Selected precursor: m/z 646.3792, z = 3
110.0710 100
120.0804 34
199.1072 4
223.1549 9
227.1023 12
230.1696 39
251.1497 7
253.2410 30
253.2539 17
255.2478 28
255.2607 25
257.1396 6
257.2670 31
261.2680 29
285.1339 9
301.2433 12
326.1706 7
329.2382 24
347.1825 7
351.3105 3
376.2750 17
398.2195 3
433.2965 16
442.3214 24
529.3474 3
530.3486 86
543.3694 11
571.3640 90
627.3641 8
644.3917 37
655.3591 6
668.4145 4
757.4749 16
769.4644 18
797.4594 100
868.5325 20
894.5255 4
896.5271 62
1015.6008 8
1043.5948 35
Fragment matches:
y1	376.28
y2	433.30
y3	530.35
y4	644.39
y5	757.47
y6	894.53
b1	329.24
b2	442.32
b3	571.36
b4	668.41
b5	797.46
b6	896.53
b7	1043.59
y4-17	627.36
a1	301.24
a3	543.37
a5	769.46
a6	868.53
a7	1015.60
int. EP-28	199.11
int. HL-28	223.15
int. EP	227.10
int. HL	251.15
int. FH-28	257.14
int. FH	285.13
int. PEV	326.17
int. FHL	398.22
imm. H	110.07
imm. F	120.08
cleaved tag	230.17
Sequences that fit: {"[+229.1629]-VLEPEVFHLNPGK[+229.1629]": "secure"}
PTMs: a TMT 6/10/11-plex tag on the N-terminus and a TMT 6/10/11-plex tag on K13
Chemical formula: C85[13C]8H147N19[15N]2O23
Calculated monoisotopic mass: 1936.1188 Da
Share of listed intensity explained: 82%
Cleavages seen: 12 of 12
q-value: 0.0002
Protein's organism: Mytilus galloprovincialis
Observed mass: 1936.116 Da
Order taken from the database: none

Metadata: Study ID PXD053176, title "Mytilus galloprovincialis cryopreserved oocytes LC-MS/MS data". This sample is of Mytilus galloprovincialis origin. Conditions of this sample: material: oocytes; multiplexed conditions: seawater control, DMSO 1.5 M, ethylene glycol 1.5 M, each cryoprotectant with flash freezing or monitored slow freezing; fraction: 5. The digestion used trypsin. Tandem mass spectra were obtained on LTQ Orbitrap Elite.